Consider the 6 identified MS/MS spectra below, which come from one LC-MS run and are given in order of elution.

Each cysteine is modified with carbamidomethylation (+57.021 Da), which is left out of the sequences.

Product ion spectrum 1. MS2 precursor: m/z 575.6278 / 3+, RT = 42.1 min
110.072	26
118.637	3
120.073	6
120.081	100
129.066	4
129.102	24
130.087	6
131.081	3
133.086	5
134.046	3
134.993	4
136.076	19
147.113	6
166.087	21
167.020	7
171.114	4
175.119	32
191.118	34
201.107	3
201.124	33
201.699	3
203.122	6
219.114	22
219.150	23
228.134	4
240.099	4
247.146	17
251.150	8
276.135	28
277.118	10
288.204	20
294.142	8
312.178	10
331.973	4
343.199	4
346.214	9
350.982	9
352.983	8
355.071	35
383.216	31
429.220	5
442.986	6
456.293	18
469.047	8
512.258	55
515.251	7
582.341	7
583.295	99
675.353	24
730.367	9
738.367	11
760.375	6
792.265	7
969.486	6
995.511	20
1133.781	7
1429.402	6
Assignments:
175.119 y1 +R
312.178 y2 +H
383.216 y3 +A
512.258 y4 +E
583.295 y5 +A
730.367 y6 +F
219.114 b2 +AF
582.341 b5 +LHL
995.511 b9
191.118 a2
171.114 int(LG)
251.150 int(LH)
110.072 immonium H
120.081 immonium F
Rank 1: AFLHLGQNNFAEAHR
Estimated probability: 0.99
PTMs: none | Calculated mass: 1723.8543 Da | Precursor mass error: +4.2 ppm | Intensity explained: 50% | Organism: Homo sapiens

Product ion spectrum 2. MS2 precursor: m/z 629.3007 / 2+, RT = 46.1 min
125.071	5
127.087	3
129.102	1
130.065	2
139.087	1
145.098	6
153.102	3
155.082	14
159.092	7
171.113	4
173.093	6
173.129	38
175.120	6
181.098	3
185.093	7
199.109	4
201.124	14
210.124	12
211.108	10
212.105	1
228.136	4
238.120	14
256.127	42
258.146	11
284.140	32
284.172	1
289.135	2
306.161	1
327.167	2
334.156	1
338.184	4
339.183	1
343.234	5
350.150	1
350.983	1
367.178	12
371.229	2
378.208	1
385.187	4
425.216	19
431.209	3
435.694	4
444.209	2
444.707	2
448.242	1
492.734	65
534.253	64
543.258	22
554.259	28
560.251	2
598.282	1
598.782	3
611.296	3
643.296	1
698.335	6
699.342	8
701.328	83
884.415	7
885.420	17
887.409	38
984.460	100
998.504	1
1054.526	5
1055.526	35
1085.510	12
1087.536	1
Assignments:
175.120 y1 +R
338.184 y2 +Y
425.216 y3 +S
554.259 y4 +E
701.328 y5 +F
887.409 y6 +W
444.209 y6²⁺
984.460 y7 +P
492.734 y7²⁺
1085.510 y8 +T
543.258 y8²⁺
173.093 b2 +AT
435.694 y6-NH3²⁺
534.253 y8-H2O²⁺
155.082 b2-H2O
256.127 b3-H2O
145.098 a2
171.113 int(TP-CO)
181.098 int(TP-H2O)
199.109 int(TP)
284.140 int(PW)
306.161 int(WF-CO)
334.156 int(WF)
367.178 int(TPW-H2O)
385.187 int(TPW)
431.209 int(PWF)
560.251 int(PWFE)
159.092 immonium W
444.707 y6²⁺+i
Rank 1: ATTPWFESYR
Estimated probability: 0.99
PTMs: none | Calculated mass: 1256.5826 Da | Precursor mass error: +3.4 ppm | Intensity explained: 72% | Organism: Homo sapiens
Probably co-isolated: TVGLWSYATEK (2+), giving b2 201.124, b3 258.146, b4 371.229, y4 448.242, y6 698.335, y7 884.415, y9 1054.526

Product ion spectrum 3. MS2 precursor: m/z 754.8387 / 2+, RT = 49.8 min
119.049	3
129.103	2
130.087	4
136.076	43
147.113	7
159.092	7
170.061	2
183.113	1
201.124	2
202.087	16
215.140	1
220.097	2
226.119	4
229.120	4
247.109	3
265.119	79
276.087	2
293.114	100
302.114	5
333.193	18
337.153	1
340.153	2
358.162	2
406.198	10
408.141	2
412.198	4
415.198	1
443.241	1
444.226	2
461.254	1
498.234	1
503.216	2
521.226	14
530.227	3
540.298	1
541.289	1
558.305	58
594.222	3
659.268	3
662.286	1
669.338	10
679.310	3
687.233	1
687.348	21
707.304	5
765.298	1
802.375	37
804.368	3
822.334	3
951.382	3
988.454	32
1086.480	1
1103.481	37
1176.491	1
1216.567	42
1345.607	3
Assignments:
147.113 y1 +K
333.193 y2 +W
461.254 y3 +Q
558.305 y4 +P
687.348 y5 +E
802.375 y6 +D
988.454 y7 +W
1103.481 y8 +D
1216.567 y9 +L
1345.607 y10 +E
293.114 b2 +YE
406.198 b3 +L
521.226 b4 +D
707.304 b5 +W
822.334 b6 +D
951.382 b7 +E
1176.491 b9 +PQ
129.103 y1-H2O
130.087 y1-NH3
443.241 y3-H2O
444.226 y3-NH3
540.298 y4-H2O
669.338 y5-H2O
503.216 b4-H2O
265.119 a2
679.310 a5
201.124 int(LD-CO)
226.119 int(PQ)
229.120 int(LD)
302.114 int(DW)
340.153 int(ELD-H2O)
358.162 int(ELD)
412.198 int(PQW)
415.198 int(LDW)
530.227 int(LDWD)
136.076 immonium Y
159.092 immonium W
Rank 1: YELDWDEPQWK
Estimated probability: 0.99
PTMs: none | Calculated mass: 1507.6620 Da | Precursor mass error: +0.6 ppm | Intensity explained: 92% | Organism: Homo sapiens

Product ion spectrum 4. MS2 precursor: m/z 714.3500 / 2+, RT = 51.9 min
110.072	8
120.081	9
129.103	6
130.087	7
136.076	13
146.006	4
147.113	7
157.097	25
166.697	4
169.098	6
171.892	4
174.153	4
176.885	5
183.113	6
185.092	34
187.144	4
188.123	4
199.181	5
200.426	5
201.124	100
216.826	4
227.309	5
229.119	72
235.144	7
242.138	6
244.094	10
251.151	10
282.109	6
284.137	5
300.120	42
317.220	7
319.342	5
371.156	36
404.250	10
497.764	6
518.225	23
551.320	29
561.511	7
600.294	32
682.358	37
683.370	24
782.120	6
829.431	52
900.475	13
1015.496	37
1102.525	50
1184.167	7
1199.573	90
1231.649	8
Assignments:
147.113 y1 +K
317.220 y3 +GL
404.250 y4 +S
551.320 y5 +F
682.358 y6 +M
829.431 y7 +F
900.475 y8 +A
1015.496 y9 +D
1102.525 y10 +S
1199.573 y11 +P
600.294 y11²⁺
229.119 b2 +VE
129.103 y1-H2O
130.087 y1-NH3
201.124 a2
157.097 int(PS-CO)
185.092 int(PS)
282.109 int(PSD-H2O)
300.120 int(PSD)
371.156 int(PSDA)
518.225 int(PSDAF)
120.081 immonium F
Rank 1: VEPSDAFMFSGLK
Estimated probability: 0.99
PTMs: none | Calculated mass: 1426.6803 Da | Precursor mass error: +3.6 ppm | Intensity explained: 80% | Organism: Homo sapiens

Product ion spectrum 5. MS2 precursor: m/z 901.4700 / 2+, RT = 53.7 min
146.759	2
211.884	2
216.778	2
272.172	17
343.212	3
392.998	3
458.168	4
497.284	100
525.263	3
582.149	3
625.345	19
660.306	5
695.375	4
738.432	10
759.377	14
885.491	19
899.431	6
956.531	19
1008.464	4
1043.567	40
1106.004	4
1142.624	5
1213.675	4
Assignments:
272.172 y2 +PR
343.212 y3 +A
497.284 y5 +PG
625.345 y6 +Q
738.432 y7 +L
885.491 y8 +F
956.531 y9 +A
1043.567 y10 +S
1142.624 y11 +V
1213.675 y12 +A
660.306 b7
759.377 b8 +V
695.375 b8-CH4SO
899.431 b10-H2O
Rank 1: GALEM(ox)AAVSAFLQPGAPR
Estimated probability: 0.99
PTMs: oxidation on M5 | Calculated mass: 1800.9193 Da | Precursor mass error: +3.4 ppm | Intensity explained: 91% | Organism: Homo sapiens

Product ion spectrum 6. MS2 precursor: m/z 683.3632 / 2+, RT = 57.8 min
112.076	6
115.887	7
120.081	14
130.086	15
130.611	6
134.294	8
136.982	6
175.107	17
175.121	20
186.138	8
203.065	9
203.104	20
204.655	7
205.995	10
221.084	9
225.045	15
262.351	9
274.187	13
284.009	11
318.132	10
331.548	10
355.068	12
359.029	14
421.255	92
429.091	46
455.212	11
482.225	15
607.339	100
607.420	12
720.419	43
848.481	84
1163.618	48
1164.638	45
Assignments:
175.121 y1 +R
274.187 y2 +V
421.255 y3 +F
607.339 y4 +W
720.419 y5 +L
848.481 y6 +Q
1163.618 y9 +DSL
203.104 b2 +TT
318.132 b3 +D
175.107 a2
120.081 immonium F
Rank 1: TTDSLQLWFVR
Estimated probability: 0.99
PTMs: none | Calculated mass: 1364.7089 Da | Precursor mass error: +2.2 ppm | Intensity explained: 61% | Organism: Homo sapiens

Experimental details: The biological material was derived from Homo sapiens. Note that fragmentation was by HCD.